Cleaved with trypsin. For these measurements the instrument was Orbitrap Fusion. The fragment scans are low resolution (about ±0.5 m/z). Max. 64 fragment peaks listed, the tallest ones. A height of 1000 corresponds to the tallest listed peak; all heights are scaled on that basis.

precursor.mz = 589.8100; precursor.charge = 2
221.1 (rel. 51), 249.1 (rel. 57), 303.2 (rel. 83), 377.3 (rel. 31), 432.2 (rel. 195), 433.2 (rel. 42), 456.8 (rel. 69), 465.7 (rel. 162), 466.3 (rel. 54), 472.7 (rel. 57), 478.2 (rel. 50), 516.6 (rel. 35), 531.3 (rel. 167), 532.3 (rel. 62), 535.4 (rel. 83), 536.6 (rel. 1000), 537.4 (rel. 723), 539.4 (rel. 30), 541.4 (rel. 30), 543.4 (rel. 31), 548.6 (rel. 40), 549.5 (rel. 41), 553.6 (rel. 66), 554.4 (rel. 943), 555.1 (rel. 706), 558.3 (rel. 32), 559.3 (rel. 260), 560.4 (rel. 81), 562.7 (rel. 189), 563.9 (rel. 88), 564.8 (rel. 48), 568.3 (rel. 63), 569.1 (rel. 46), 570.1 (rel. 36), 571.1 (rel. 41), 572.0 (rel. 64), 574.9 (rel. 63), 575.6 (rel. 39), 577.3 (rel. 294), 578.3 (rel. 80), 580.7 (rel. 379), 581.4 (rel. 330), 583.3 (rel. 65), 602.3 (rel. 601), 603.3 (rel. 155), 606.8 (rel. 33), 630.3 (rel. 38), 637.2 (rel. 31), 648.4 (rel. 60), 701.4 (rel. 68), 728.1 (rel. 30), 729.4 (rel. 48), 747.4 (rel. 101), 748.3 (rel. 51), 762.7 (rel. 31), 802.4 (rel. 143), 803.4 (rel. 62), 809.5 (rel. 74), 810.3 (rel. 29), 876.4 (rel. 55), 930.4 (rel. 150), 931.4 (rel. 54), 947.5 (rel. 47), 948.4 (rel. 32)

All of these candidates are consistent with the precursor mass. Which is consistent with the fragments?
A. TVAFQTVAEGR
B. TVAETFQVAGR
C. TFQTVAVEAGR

C = TFQTVAVEAGR. Matching b and y ions: 6 for A, 4 for B and 17 for C.

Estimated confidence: near certain
Annotation: 221.1 a_2, 249.1 b_2, 303.2 y_3, 377.3 b_3, 432.2 y_4, 433.2 y_4 isotope, 465.7 y_9++, 478.2 b_4, 531.3 y_5, 532.3 y_5 isotope, 559.3 b_5-H2O, 560.4 b_5-H2O isotope, 577.3 b_5, 578.3 b_5 isotope, 580.7 p-H2O++, 602.3 y_6, 603.3 y_6 isotope, 630.3 b_6-H2O, 648.4 b_6, 701.4 y_7, 729.4 b_7-H2O, 747.4 b_7, 748.3 b_7 isotope, 802.4 y_8, 803.4 y_8 isotope, 876.4 b_8, 930.4 y_9, 931.4 y_9 isotope, 947.5 b_9, 948.4 b_9 isotope